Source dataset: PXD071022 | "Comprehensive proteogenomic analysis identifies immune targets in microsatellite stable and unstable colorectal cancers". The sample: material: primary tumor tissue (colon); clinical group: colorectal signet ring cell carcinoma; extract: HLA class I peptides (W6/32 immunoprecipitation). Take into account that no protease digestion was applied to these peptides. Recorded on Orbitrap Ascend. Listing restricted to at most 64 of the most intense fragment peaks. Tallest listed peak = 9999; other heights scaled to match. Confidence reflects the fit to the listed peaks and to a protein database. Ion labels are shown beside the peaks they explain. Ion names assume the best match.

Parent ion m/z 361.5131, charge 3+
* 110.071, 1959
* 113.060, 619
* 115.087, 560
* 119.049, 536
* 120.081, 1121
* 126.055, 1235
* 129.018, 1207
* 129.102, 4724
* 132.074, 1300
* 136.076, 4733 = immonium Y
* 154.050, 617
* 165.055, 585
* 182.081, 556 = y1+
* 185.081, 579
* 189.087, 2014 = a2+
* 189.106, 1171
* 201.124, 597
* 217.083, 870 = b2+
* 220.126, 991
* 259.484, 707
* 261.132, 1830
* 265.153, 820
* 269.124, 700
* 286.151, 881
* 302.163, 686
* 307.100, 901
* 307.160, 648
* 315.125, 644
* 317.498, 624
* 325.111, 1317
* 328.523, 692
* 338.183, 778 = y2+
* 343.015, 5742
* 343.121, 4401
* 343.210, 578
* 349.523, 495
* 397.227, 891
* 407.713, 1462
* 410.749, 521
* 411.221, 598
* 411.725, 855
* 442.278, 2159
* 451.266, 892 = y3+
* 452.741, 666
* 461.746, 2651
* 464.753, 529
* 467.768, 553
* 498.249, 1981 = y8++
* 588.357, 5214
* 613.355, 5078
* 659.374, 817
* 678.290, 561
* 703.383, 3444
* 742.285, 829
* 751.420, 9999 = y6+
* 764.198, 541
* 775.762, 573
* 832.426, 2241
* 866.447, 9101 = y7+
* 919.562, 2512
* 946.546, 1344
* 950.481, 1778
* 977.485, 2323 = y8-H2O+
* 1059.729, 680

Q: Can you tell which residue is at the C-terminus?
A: Tyrosine, symbol Y.

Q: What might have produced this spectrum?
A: SEDGSRIRY (99%)